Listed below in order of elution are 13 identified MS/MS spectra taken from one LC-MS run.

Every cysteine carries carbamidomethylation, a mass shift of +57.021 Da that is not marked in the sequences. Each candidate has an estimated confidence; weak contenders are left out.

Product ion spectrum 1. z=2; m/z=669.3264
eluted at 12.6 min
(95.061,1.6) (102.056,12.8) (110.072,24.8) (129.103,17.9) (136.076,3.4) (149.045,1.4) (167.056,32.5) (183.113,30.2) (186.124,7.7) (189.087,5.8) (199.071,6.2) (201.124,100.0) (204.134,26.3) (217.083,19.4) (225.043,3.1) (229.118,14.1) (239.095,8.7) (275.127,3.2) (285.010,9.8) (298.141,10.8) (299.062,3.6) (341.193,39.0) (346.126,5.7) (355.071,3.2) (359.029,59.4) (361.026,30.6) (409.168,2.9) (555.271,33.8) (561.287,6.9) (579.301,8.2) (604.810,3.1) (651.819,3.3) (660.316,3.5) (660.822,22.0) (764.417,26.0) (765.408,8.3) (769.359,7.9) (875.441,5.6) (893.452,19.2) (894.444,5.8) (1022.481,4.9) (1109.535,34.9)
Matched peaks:
y2 +GK: 204.134
y3 +H: 341.193
y5 +TH: 579.301
y7 +GK: 764.417
y8 +E: 893.452
y10 +SE: 1109.535
y10^2: 555.271
y11^2 +V: 604.810
b2 +EV: 229.118
y1-18: 129.103
y2-18: 186.124
y5-18: 561.287
y8-18: 875.441
b3-18: 298.141
a1: 102.056
a2: 201.124
prec-18^2: 660.316
internal-SE-28: 189.087
internal-SE-18: 199.071
internal-SE: 217.083
internal-HH: 275.127
internal-SEE: 346.126
imm(H): 110.072
Leading candidate: EVSEEGKTHHGK
Match probability: 99%
Chemical formula: C55H88N18O21
Calculated monoisotopic mass: 1336.6371 Da
Bond coverage: 7 of 11
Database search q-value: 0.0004

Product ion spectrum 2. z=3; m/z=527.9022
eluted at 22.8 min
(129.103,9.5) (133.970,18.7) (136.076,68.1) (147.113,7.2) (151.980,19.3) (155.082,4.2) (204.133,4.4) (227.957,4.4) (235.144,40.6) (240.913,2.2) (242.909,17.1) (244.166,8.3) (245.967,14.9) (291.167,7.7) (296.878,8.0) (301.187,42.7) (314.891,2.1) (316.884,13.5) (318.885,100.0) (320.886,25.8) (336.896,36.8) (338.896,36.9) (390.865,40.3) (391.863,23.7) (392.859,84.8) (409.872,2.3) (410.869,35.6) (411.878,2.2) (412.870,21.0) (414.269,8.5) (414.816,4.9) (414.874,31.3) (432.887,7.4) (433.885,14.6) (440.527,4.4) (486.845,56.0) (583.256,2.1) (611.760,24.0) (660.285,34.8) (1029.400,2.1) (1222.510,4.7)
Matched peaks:
y1 +K: 147.113
y2 +G: 204.133
y3 +S: 291.167
y10^2: 583.256
y11 +G: 1222.510
y11^2: 611.760
y12^2 +P: 660.285
y12^3: 440.527
y1-18: 129.103
a2: 235.144
imm(Y): 136.076
Leading candidate: YVPGCEDREGQSGK
Match probability: 90%
Chemical formula: C64H100N20O25S
Calculated monoisotopic mass: 1580.6889 Da
Bond coverage: 6 of 13
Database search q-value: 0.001

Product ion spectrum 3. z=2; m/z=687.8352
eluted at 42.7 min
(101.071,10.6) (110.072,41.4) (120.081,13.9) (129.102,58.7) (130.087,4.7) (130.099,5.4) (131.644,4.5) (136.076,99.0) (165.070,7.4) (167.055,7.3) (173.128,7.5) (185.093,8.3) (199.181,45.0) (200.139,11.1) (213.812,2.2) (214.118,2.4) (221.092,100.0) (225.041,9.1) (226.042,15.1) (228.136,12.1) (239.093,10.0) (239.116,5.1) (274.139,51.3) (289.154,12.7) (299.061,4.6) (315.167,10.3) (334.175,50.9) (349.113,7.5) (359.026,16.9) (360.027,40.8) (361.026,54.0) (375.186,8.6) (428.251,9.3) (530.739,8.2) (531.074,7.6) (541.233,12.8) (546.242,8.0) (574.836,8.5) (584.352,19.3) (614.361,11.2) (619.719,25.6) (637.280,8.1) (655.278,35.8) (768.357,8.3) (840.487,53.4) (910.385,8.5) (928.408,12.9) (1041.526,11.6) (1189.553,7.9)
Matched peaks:
y3 +PSA: 274.139
y4 +T: 375.186
y9: 928.408
b2 +YG: 221.092
b3 +L: 334.175
internal-INS: 315.167
internal-LINS: 428.251
imm(Q): 101.071
imm(H): 110.072
imm(Y): 136.076
Leading candidate: YGLINSQSHTPSA
Match probability: 90%
Chemical formula: C59H91N17O21
Calculated monoisotopic mass: 1373.6575 Da
Bond coverage: 5 of 12
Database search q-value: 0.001

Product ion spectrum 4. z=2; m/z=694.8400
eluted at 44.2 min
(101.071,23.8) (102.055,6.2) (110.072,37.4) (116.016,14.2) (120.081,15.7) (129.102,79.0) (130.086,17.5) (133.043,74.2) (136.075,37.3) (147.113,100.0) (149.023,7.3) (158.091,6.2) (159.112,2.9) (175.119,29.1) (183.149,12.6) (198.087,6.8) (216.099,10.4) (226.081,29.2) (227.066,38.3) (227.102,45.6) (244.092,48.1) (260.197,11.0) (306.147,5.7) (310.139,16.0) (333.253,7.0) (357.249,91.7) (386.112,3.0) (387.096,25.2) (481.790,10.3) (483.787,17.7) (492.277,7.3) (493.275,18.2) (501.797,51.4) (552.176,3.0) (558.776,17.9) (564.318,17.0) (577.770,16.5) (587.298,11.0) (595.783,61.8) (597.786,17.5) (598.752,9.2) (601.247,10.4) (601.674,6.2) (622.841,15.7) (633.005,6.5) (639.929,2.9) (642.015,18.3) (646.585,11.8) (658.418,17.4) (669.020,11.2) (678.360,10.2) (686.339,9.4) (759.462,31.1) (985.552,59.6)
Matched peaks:
y1 +K: 147.113
y2 +I: 260.197
y3 +P: 357.249
y6 +LST: 658.418
y7 +T: 759.462
y9 +PE: 985.552
y9^2: 493.275
b2 +QD: 244.092
y1-18: 129.102
y1-17: 130.086
b2-18: 226.081
b2-17: 227.066
b3-18: 386.112
b3-17: 387.096
a1: 101.071
a2: 216.099
internal-PE: 227.102
imm(E): 102.055
imm(C(cam)): 133.043
Leading candidate: QDCPETLSTPIK
Match probability: 99%
Chemical formula: C58H97N15O22S
Calculated monoisotopic mass: 1387.6653 Da
Bond coverage: 7 of 11
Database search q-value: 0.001

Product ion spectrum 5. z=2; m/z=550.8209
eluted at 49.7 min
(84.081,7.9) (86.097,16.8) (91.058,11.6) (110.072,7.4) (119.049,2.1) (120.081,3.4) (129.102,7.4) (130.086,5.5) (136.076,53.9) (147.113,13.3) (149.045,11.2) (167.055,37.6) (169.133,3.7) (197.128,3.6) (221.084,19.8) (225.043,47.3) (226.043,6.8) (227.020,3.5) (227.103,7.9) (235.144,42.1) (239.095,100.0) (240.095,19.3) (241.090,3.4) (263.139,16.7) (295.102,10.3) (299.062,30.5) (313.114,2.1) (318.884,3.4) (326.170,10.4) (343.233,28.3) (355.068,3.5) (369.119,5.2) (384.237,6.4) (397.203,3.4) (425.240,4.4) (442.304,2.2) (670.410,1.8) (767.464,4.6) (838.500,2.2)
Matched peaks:
y1 +K: 147.113
y3 +PV: 343.233
y4 +V: 442.304
y6 +EV: 670.410
y7 +P: 767.464
y7^2: 384.237
y8 +A: 838.500
b2 +YV: 263.139
y1-18: 129.102
y1-17: 130.086
a2: 235.144
internal-PEV: 326.170
internal-PEVV: 425.240
imm(K-17): 84.081
imm(Y): 136.076
Leading candidate: YVAPEVVPVK
Match probability: 99%
Chemical formula: C53H85N11O14
Calculated monoisotopic mass: 1099.6277 Da
Bond coverage: 6 of 9
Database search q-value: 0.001

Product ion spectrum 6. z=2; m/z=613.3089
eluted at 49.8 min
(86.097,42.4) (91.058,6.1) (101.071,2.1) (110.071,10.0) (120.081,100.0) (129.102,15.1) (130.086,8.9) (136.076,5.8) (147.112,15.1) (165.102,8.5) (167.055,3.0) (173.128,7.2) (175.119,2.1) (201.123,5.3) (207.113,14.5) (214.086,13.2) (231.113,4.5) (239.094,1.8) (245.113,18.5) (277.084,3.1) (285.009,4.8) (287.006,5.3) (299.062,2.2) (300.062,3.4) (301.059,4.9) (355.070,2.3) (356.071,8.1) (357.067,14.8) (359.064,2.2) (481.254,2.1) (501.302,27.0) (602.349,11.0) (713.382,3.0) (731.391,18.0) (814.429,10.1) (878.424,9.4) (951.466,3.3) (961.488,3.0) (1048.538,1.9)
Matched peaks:
y1 +K: 147.112
y5: 501.302
y6 +T: 602.349
y7 +E: 731.391
y8 +M(+15.99): 878.424
b2 +LS: 201.123
y1-18: 129.102
y1-17: 130.086
y7-18: 713.382
y8-64: 814.429
a2: 173.128
internal-M(+15.99)E: 277.084
imm(L/I): 86.097
imm(F): 120.081
Leading candidate: LSFM(+15.99)ETPSGIK
Match probability: 99%
Chemical formula: C54H88N12O18S
Calculated monoisotopic mass: 1224.6060 Da
Bond coverage: 6 of 10
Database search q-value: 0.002

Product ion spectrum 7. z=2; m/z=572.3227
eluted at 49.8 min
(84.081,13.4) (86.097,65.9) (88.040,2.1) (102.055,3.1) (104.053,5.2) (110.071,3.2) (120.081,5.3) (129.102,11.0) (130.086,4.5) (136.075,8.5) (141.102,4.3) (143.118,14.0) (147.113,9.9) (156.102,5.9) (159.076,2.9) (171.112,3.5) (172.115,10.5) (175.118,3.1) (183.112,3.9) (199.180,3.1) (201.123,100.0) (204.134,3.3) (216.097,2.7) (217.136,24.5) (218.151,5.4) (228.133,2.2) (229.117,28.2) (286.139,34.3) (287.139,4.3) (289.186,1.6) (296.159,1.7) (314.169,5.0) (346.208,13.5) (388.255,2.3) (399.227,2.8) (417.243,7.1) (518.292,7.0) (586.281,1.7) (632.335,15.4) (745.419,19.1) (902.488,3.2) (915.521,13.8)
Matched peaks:
y1 +K: 147.113
y2 +A: 218.151
y3 +A: 289.186
y4 +G: 346.208
y5 +A: 417.243
y6 +T: 518.292
y7 +N: 632.335
y8 +I: 745.419
y10 +GI: 915.521
b2 +DI: 229.117
b3 +G: 286.139
b4 +I: 399.227
y1-18: 129.102
y1-17: 130.086
a1: 88.040
a2: 201.123
internal-IG-28: 143.118
internal-IG: 171.112
internal-NT: 216.097
internal-IN: 228.133
imm(K-17): 84.081
imm(L/I): 86.097
Leading candidate: DIGIINTAGAAK
Match probability: 99%
Chemical formula: C49H86N14O17
Calculated monoisotopic mass: 1142.6295 Da
Bond coverage: 10 of 11
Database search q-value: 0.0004

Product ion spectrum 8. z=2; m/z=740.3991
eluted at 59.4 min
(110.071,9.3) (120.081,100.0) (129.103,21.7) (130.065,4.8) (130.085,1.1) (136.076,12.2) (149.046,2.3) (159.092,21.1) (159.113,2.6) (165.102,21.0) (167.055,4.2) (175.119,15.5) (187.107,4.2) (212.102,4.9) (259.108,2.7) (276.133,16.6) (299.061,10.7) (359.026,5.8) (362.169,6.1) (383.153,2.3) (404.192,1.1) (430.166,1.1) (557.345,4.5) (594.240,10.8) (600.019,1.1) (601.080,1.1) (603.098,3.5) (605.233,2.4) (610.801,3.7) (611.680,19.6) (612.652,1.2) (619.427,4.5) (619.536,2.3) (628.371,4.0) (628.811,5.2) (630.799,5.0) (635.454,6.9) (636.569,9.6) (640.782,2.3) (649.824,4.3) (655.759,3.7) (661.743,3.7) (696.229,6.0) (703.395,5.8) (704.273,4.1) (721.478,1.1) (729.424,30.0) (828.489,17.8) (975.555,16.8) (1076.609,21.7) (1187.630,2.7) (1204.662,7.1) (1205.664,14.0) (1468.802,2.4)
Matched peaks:
y1 +R: 175.119
y5: 557.345
y6 +A: 628.371
y7 +T: 729.424
y8 +V: 828.489
y9 +F: 975.555
y10 +T: 1076.609
y11 +Q: 1204.662
b2 +FQ: 276.133
b3 +Q: 404.192
y11-17: 1187.630
b2-17: 259.108
imm(F): 120.081
Leading candidate: FQQTFVTAPATLR
Match probability: 99%
Chemical formula: C68H106N18O19
Calculated monoisotopic mass: 1478.7882 Da
Bond coverage: 8 of 12
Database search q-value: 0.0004

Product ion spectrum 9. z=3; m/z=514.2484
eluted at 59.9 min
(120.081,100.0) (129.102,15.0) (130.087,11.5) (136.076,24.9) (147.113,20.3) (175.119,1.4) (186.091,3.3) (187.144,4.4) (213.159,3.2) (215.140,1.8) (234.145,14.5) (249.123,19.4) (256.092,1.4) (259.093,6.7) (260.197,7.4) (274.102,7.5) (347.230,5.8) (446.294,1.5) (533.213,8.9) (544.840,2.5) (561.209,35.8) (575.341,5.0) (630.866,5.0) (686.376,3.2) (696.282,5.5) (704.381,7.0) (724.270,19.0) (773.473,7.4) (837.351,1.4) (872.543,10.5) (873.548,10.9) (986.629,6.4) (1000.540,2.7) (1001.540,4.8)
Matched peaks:
y1 +K: 147.113
y2 +S: 234.145
y3 +L: 347.230
y4 +V: 446.294
y5 +E: 575.341
y6 +E: 704.381
b4: 561.209
b5 +Y: 724.270
b6 +L: 837.351
y1-18: 129.102
y1-17: 130.087
y4-17^2: 215.140
y6-18: 686.376
a4: 533.213
a5: 696.282
imm(Y): 136.076
Leading candidate: DRCEYLEEVLSK
Match probability: 99%
Chemical formula: C65H105N17O24S
Calculated monoisotopic mass: 1539.7239 Da
Bond coverage: 8 of 11
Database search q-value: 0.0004

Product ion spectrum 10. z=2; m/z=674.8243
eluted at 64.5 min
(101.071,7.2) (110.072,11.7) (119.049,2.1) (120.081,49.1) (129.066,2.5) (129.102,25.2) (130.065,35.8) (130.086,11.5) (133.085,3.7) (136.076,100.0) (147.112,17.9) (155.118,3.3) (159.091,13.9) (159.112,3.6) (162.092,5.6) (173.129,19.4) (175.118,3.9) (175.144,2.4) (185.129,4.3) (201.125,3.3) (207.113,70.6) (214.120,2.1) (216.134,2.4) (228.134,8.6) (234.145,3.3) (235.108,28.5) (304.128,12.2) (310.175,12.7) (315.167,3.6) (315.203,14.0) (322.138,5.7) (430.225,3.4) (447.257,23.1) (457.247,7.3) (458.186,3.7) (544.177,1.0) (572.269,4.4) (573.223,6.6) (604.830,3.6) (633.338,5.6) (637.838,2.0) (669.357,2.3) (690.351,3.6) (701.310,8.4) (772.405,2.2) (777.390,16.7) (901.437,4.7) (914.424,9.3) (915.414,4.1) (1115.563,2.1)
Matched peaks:
y1 +K: 147.112
y2 +Y: 310.175
y3 +F: 457.247
y4 +D: 572.269
y5 +E: 701.310
y7 +NV: 914.424
b2 +YA: 235.108
b3 +S: 322.138
y1-18: 129.102
y1-17: 130.086
b3-18: 304.128
a2: 207.113
internal-SI-28: 173.129
internal-SI: 201.125
internal-NV: 214.120
internal-IN: 228.134
internal-SIN: 315.167
internal-NVED: 458.186
imm(F): 120.081
imm(Y): 136.076
Leading candidate: YASINVEDFYK
Match probability: 99%
Chemical formula: C63H89N13O20
Calculated monoisotopic mass: 1347.6347 Da
Bond coverage: 8 of 10
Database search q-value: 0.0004

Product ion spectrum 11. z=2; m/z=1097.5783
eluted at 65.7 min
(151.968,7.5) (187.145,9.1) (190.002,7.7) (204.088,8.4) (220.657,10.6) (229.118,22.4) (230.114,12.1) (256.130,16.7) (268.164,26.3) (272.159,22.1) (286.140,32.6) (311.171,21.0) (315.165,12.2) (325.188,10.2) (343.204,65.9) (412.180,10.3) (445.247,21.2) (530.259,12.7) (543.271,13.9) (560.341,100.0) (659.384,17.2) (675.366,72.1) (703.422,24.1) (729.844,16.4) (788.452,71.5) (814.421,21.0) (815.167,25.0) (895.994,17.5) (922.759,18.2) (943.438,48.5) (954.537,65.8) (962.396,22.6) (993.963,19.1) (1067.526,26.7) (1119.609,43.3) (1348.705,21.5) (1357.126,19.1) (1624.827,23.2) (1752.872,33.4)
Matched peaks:
y5: 560.341
y6 +D: 675.366
y7 +I: 788.452
y10 +SML: 1119.609
y12 +TQ: 1348.705
y15 +EFQ: 1752.872
b4: 343.204
b3-18: 268.164
b4-18: 325.188
internal-VE: 229.118
internal-QT: 230.114
internal-TIG: 272.159
internal-GVE: 286.140
internal-GKE: 315.165
internal-SMLI: 445.247
Leading candidate: ATIGVEFQTQSMLIDGKEVK
Match probability: 90%
Chemical formula: C96H160N24O32S
Calculated monoisotopic mass: 2193.1351 Da
Bond coverage: 7 of 19
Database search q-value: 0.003

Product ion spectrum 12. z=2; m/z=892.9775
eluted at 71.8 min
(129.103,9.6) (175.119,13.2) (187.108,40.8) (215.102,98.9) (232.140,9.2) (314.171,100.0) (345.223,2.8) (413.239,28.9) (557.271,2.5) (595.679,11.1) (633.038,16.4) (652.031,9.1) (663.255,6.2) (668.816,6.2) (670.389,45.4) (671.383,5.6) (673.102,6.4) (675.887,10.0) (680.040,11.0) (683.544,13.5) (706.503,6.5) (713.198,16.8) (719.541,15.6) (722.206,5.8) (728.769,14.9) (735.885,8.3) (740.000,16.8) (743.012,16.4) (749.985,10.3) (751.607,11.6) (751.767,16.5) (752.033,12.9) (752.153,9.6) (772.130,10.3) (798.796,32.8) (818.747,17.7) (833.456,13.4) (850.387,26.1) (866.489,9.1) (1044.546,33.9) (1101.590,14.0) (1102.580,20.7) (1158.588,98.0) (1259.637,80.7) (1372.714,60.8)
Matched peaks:
y1 +R: 175.119
y2 +G: 232.140
y3 +L: 345.223
y6 +PVE: 670.389
y7 +Y: 833.456
y9 +PN: 1044.546
y11 +GG: 1158.588
y12 +T: 1259.637
y13 +L: 1372.714
b2 +DV: 215.102
b3 +V: 314.171
b4 +V: 413.239
a2: 187.108
Leading candidate: DVVVLTGGPNYPVELGR
Match probability: 99%
Chemical formula: C80H129N21O25
Calculated monoisotopic mass: 1783.9468 Da
Bond coverage: 11 of 16
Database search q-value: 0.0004

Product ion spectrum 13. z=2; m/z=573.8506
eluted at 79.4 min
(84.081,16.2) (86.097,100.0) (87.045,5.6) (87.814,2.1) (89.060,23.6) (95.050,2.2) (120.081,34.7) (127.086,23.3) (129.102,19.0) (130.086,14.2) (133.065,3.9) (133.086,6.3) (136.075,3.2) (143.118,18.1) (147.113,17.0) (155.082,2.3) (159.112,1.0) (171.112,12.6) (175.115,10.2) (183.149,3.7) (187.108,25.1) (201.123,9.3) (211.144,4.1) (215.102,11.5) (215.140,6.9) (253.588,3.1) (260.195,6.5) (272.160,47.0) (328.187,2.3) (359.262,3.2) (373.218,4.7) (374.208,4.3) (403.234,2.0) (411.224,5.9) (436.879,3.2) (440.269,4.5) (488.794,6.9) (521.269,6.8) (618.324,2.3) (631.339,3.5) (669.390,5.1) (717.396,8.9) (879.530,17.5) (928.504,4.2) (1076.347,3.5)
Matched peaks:
y1 +K: 147.113
y2 +L: 260.195
y3 +V: 359.262
y5 +YF: 669.390
y7 +PL: 879.530
y7^2: 440.269
y8^2 +P: 488.794
b2 +IG: 171.112
y1-18: 129.102
y1-17: 130.086
a2: 143.118
internal-GP-28: 127.086
internal-GP: 155.082
internal-PL-28: 183.149
internal-PL: 211.144
internal-PLY: 374.208
internal-PLYF: 521.269
internal-PPLYF: 618.324
internal-PPLYFV: 717.396
imm(K-17): 84.081
imm(L/I): 86.097
imm(F): 120.081
imm(Y): 136.075
Leading candidate: IGPPLYFVLK
Match probability: 99%
Chemical formula: C59H91N11O12
Calculated monoisotopic mass: 1145.6849 Da
Bond coverage: 6 of 9
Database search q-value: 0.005

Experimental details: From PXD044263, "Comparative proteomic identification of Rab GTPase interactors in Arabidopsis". Sample: Arabidopsis thaliana. Conditions of this sample: strain: Col-0; material: roots; treatment: naphthyl acetic acid; dose: 5 µM; time: 3 days after treatment (17 days growth); medium: 0.3x Murashige and Skoog, 1% sucrose, liquid; extract: anti-GFP co-immunoprecipitation of crosslinked microsomes. For digestion, trypsin was used. Acquired on Q Exactive.